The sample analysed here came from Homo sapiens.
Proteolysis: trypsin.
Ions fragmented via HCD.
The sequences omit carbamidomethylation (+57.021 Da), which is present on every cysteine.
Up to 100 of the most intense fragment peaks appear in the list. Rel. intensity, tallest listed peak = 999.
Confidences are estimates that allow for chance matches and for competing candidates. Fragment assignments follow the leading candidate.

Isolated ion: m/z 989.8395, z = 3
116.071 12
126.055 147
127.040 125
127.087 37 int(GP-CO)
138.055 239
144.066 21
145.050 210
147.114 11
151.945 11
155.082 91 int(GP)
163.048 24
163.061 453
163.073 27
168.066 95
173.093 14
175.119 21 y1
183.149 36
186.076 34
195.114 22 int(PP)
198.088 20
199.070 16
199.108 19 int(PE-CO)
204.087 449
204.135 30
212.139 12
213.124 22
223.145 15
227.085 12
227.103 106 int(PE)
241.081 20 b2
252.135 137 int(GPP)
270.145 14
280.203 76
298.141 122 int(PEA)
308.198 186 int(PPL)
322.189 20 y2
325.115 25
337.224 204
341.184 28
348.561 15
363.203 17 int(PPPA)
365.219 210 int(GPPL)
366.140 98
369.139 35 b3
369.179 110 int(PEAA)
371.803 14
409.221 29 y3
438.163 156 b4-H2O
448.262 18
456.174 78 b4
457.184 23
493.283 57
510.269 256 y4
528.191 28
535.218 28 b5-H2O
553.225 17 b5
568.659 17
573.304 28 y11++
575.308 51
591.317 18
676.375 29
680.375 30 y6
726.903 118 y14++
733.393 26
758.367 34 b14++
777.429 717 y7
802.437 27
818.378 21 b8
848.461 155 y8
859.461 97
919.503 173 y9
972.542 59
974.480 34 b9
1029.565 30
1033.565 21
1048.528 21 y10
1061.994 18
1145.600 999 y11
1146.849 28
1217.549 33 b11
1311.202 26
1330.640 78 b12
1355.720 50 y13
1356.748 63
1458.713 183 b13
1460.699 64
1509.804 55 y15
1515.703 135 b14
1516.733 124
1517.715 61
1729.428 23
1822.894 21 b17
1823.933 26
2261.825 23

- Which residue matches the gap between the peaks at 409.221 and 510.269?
  Gap: 101.048 | Match: threonine (T) | Residue mass: 101.048

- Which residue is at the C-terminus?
  Arginine, written R.

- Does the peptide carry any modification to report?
  Yes, this peptide has cyclisation to pyroglutamate on the N-terminus.

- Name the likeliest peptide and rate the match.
  (pyro)-QEQSPPPARQDLQGPPLPEAAPGITSFR (confidence 99%)

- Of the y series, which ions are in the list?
  y1, y2, y3, y4, y6, y7, y8, y9, y10, y11, y13, y14 and y15.

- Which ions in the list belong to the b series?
  b2, b3, b4, b5, b8, b9, b11, b12, b13, b14 and b17.